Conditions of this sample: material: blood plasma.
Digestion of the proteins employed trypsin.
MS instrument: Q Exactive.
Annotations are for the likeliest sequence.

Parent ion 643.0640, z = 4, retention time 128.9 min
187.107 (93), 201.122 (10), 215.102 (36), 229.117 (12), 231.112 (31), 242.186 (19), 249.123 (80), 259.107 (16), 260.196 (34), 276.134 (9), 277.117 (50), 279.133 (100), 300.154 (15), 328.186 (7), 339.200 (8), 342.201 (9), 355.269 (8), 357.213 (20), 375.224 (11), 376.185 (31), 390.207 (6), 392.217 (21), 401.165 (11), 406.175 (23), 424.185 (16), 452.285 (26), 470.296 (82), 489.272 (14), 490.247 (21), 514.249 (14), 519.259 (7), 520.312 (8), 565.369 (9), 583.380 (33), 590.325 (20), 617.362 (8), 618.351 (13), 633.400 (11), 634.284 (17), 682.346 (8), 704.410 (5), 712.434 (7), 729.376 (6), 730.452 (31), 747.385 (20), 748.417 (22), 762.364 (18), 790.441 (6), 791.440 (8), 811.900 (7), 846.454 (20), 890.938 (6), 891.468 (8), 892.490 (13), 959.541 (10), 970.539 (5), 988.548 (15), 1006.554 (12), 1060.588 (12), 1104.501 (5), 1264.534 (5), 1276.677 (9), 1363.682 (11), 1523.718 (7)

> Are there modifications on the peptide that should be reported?
Yes, report carbamidomethylation on C11 and deamidation on N20.

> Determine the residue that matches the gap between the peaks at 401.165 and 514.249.
The residue mass of leucine or isoleucine (L/I) is 113.084, which matches the gap of 113.084.

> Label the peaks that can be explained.
260.196 = y2 | 375.224 = y3 | 490.247 = y4 | 618.351 = y5 | 747.385 = y6 | 846.454 = y7 | 959.541 = y8 | 1060.588 = y9 | 1276.677 = y11 | 1363.682 = y12 | 682.346 = y12++ | 1523.718 = y13 | 762.364 = y13++ | 811.900 = y14++ | 890.938 = y16++ | 215.102 = b2 | 401.165 = b4 | 514.249 = b5 | 242.186 = y2-H2O | 357.213 = y3-H2O | 729.376 = y6-H2O | 187.107 = a2 | 300.154 = internal ADL | 342.201 = internal LVE | 376.185 = internal DLF | 470.296 = internal LVEK

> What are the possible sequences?
DVADLFQSAVC(cam)SSETLVEKN(deam)DLK, firm, 98%

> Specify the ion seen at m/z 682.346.
For m/z 682.346, the assignment is y12++: the last 12 residues (SSETLVEKNDLK), charge 2+.

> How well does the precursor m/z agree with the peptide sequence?
Against the calculated m/z of 643.0639, the error is +0.1 ppm.